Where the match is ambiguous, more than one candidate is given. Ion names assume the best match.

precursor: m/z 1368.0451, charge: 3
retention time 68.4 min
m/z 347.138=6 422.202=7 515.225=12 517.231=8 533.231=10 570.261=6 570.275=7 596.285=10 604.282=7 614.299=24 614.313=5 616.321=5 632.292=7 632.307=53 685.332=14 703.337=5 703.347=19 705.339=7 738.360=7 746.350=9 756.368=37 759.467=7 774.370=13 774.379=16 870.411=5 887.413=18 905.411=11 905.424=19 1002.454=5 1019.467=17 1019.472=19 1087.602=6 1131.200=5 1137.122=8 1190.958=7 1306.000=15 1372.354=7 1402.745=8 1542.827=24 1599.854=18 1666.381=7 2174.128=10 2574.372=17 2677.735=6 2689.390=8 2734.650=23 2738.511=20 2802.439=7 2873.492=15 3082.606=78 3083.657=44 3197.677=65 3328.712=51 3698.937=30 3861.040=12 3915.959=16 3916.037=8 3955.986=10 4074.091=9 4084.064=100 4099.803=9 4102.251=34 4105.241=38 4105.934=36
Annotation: 759.467 y6 | 2174.128 y18 | 1087.602 y18^2+ | 1137.122 y19^2+ +V | 2574.372 y22 +ETA | 2689.390 y23 +D | 2802.439 y24 +L | 2873.492 y25 +A | 3083.657 y27 +PI | 3197.677 y28 +N | 3328.712 y29 +M | 3915.959 y35 | 1306.000 y35^3+ | 533.231 b5 | 632.307 b6 +V | 703.347 b7 +A | 774.379 b8 +A | 905.424 b9 +M | 1019.467 b10 +N | 3955.986 b36 | 515.225 b5-H2O | 614.299 b6-H2O | 685.332 b7-H2O | 756.368 b8-H2O | 887.413 b9-H2O | 1002.454 b10-NH3 | 347.138 int. SMQ
ID: SVSMQVAAMNPIALDETAVSQETIDKELEIERELLTK
Probability correct: 90%
Modified residues: none | Monoisotopic mass: 4101.0861 Da | Cleavages seen: 15 of 36 | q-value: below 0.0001 | Source protein: Elongation factor Ts (tsf, A0A3M7L7Q4) | Protein positions: 178-214 | Organism: Chryseobacterium nematophagum | Measured neutral mass: 4101.113 Da | Stretches of unproven order: S1-V2, S3-Q5, P11-I12, E16-A18, S20-E31, R32-T36

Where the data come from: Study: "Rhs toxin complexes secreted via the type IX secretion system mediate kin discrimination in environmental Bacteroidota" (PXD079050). Material from Chryseobacterium nematophagum was analysed. Proteolysis was carried out with trypsin. Source instrument: timsTOF HT.